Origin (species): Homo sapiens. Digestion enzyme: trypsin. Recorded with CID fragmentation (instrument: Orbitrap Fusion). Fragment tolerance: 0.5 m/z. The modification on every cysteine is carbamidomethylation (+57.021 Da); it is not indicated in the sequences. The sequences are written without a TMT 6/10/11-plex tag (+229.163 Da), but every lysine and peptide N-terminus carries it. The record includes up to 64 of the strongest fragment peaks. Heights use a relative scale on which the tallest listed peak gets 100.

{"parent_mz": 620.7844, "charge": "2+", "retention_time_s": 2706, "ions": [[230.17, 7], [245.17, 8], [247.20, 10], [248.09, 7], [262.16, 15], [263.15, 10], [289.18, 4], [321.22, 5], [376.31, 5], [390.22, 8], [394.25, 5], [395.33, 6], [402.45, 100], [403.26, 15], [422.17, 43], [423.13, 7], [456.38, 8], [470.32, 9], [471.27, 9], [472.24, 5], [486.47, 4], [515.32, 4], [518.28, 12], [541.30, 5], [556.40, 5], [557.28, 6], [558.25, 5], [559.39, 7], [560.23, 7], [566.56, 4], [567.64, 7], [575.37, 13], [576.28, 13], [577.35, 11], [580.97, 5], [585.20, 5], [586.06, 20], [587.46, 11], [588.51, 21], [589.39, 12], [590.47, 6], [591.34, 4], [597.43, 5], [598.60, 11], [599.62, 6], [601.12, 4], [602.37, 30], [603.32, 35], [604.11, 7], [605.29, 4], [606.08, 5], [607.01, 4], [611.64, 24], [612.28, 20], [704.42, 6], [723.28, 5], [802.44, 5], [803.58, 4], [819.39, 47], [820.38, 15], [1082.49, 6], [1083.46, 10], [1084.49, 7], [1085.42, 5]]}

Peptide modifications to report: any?
No.

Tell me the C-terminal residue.
Residue: arginine (R).

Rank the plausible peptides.
CQVSDCSR (95%)

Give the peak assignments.
y2 +SR = 262.16; y3 +C = 422.17; y6 +VSD = 723.28; b1 +C = 390.22; b2 +Q = 518.28; b4 +VS = 704.42; b5 +D = 819.39; y2-17 = 245.17; b5-17 = 802.44; parent-18^2+ = 611.64; y3 iso1 = 423.13; b5 iso1 = 820.38